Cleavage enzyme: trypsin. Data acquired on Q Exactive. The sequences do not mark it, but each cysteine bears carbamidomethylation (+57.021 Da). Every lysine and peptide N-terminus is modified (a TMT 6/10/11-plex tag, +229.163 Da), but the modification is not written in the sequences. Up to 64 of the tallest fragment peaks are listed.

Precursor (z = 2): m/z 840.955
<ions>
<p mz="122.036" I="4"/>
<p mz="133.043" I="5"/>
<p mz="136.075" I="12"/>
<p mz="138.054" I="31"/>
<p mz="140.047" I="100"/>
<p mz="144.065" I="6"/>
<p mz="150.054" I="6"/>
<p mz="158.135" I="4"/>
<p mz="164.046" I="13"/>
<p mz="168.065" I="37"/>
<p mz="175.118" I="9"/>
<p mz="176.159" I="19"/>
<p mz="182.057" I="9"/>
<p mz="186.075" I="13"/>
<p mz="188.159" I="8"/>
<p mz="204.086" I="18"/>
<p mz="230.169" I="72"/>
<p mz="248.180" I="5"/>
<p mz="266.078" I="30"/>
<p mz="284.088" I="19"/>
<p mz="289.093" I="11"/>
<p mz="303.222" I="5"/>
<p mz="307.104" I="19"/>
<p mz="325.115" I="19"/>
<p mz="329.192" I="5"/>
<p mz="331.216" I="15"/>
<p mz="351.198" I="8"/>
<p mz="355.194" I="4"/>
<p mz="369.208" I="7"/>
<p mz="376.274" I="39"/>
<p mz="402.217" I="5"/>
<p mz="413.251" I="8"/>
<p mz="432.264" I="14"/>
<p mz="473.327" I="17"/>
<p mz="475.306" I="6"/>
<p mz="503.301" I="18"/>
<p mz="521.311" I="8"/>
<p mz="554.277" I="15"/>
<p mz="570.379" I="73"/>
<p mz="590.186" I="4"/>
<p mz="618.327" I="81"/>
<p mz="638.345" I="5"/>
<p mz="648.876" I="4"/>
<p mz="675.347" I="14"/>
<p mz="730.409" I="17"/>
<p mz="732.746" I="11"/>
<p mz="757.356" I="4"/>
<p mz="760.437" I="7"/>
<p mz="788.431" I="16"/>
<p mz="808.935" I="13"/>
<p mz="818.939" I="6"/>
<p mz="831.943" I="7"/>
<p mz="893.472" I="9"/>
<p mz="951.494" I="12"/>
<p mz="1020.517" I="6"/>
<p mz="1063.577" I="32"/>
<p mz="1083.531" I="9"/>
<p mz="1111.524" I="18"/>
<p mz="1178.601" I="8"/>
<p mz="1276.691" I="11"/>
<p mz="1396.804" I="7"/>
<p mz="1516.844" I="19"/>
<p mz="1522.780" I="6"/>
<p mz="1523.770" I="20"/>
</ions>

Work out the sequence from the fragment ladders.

The neutral mass calculated from the precursor m/z 840.955 and charge 2+ is 1679.895 Da.

y fragments, read from the C-terminus, starting with one water and one proton (19.018):
y1 376.274: +357.256 = K(+229.16)
y2 473.327: +97.053 = P
y3 570.379: +97.052 = P
y4 730.409: +160.030 = C(+57.02)
y5 893.472: +163.063 = Y
y7 1063.577: +170.105 = a gap, perhaps A + V, or G + L/I
y8 1178.601: +115.024 = perhaps D
Spacing between the final y ion and MH+: 502.30 = an unassigned stretch

b-ion series, N-terminus onward, starting at 1.007 (a proton):
b1 331.216: +330.209 = T with the terminal +229.16
b2 432.264: +101.048 = T
b3 503.301: +71.037 = A
b4 618.327: +115.026 = perhaps D
b5 675.347: +57.020 = G
b6 788.431: +113.084 = L/I
b7 951.494: +163.063 = Y
b8 1111.524: +160.030 = C(+57.02)
Remainder from the last b ion to MH+ minus water: 551.37 = an unassigned stretch

So far the sequence reads TTA[115.026 Da]GLYCPPK, with masses in place of the unread parts. Leu and Ile weigh the same, so both are written L.

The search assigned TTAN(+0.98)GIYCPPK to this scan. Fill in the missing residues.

The gap of 115.026 is N(+0.98), calculated 115.027.
The peptide's calculated mass is 1679.896 Da.

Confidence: 0.99
Assignments: 133.043 = immonium C(cam), 136.075 = immonium Y, 230.169 = cleaved tag, 303.222 = a1, 331.216 = b1, 376.274 = y1, 432.264 = b2, 473.327 = y2, 475.306 = a3, 503.301 = b3, 570.379 = y3, 618.327 = b4, 675.347 = b5, 730.409 = y4, 760.437 = a6, 788.431 = b6, 831.943 = prec-H2O++, 893.472 = y5, 951.494 = b7, 1063.577 = y7, 1083.531 = a8, 1111.524 = b8, 1178.601 = y8